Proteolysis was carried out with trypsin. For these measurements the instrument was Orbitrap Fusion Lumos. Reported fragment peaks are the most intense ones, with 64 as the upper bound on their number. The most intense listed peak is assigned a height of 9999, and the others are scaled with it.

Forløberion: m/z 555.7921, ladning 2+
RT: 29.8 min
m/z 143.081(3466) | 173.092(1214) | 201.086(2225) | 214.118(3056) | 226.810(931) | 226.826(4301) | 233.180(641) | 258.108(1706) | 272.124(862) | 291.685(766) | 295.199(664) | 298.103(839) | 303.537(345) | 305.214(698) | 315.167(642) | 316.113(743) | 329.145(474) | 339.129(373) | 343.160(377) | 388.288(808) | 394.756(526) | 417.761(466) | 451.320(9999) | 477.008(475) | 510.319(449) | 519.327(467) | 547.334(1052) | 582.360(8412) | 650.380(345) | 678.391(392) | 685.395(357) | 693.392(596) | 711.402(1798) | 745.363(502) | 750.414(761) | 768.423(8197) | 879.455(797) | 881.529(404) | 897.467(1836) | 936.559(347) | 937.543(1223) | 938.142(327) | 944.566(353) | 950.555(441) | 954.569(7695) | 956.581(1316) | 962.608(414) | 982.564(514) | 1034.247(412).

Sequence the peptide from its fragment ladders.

The precursor sits at m/z 555.7921 with charge 2+, so the neutral mass is 1109.570 Da.

The y-ion series, read from the C-terminus, with a start of 19.018 (water plus a proton):
y1 451.320: +432.302 = K(+304.21)
y2 582.360: +131.040 = M
y3 711.402: +129.042 = E
y4 768.423: +57.021 = G
y5 897.467: +129.044 = E
The whole peptide (MH+) lies 213.11 above the last y ion, matching a gap that could be G + R, or N + V

b series, N-terminal residue first, counted from a proton (1.007):
b2 143.081: +142.074 = perhaps A + A
b3 214.118: +71.037 = A
b4 343.160: +129.042 = E

From these steps alone: [142.074]AEGEMK(+304.21).

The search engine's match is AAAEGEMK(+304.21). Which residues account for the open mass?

142.074 = AA (calculated 142.074)
Total: 1109.571 Da calculated, 1109.570 Da from the precursor.

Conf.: 99%
Peak assignments:
* 143.08 = b2
* 173.09 = internal AE-CO
* 201.09 = internal AE
* 214.12 = b3
* 258.11 = internal AEG
* 272.12 = internal AAE
* 298.10 = internal EGE-H2O
* 305.21 = intact tag
* 315.17 = a4
* 316.11 = internal EGE
* 329.15 = internal AAEG
* 343.16 = b4
* 451.32 = y1
* 582.36 = y2
* 693.39 = y3-H2O
* 711.40 = y3
* 750.41 = y4-H2O
* 768.42 = y4
* 879.46 = y5-H2O
* 897.47 = y5